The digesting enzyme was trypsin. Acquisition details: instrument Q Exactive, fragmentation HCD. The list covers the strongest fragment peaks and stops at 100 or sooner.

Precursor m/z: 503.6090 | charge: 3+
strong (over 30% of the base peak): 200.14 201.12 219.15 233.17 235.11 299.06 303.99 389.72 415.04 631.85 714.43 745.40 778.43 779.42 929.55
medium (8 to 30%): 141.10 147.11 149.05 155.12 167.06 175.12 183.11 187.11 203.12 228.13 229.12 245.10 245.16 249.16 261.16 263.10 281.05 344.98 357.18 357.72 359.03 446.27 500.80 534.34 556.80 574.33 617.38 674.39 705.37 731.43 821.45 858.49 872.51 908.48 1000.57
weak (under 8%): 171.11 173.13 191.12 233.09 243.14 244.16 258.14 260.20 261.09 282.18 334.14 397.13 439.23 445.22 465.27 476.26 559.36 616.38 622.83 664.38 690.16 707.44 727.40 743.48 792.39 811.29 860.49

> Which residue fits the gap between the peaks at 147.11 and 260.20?
Gap 113.09: leucine or isoleucine (L/I), residue mass 113.08.

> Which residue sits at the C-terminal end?
Lysine, symbol K.

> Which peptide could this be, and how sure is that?
VFDFAGEEVRVIK - 99%

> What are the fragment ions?
y_1 at 147.11, a_2 at 219.15, y_2 at 260.20, y_8++ at 465.27, y_9++ at 500.80, y_10++ at 574.33, y_11-H2O++ at 622.83, y_11++ at 631.85, y_12++ at 705.37, y_6 at 743.48, y_7 at 872.51, y_8 at 929.55, y_9 at 1000.57

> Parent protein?
Craniofacial development protein 1 (CFDP1, Q8HXY9), residues 166 to 178.